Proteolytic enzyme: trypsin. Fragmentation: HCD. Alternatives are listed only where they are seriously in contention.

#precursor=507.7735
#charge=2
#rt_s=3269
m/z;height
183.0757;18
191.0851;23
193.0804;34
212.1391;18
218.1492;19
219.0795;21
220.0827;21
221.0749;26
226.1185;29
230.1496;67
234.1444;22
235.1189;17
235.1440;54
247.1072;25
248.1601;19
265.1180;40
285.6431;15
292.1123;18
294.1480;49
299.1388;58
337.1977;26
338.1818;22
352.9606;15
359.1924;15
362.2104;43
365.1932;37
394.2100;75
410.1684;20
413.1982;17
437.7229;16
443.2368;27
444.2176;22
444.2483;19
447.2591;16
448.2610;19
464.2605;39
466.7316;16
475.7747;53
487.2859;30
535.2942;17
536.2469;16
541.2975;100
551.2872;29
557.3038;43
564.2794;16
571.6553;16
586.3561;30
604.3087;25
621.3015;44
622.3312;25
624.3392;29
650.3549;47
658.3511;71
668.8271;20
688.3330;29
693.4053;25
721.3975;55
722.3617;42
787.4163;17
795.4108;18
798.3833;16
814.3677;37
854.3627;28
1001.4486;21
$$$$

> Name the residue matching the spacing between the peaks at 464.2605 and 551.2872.
The gap comes to 87.0267. The residue that fits is serine (S), residue mass 87.0320.

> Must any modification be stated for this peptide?
Yes. Present: oxidation on M9.

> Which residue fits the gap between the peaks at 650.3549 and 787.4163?
Peak-to-peak difference 137.0614; matches histidine (H), residue mass 137.0589.

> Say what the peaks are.
294.15 is y2, 650.35 is y6, 787.42 is y7, 394.21 is y7^2+, 365.19 is b4, 464.26 is b5, 551.29 is b6, 622.33 is b7, 721.40 is b8, 230.15 is y2-CH4SO, 487.29 is y5-CH4SO, 586.36 is y6-CH4SO, 362.21 is y7-CH4SO^2+, 337.20 is a4, 693.41 is a8, 475.77 is parent-CH4SO^2+

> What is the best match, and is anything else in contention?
{"GGIHVSAVM[Oxidation]K": "secure, 99%"}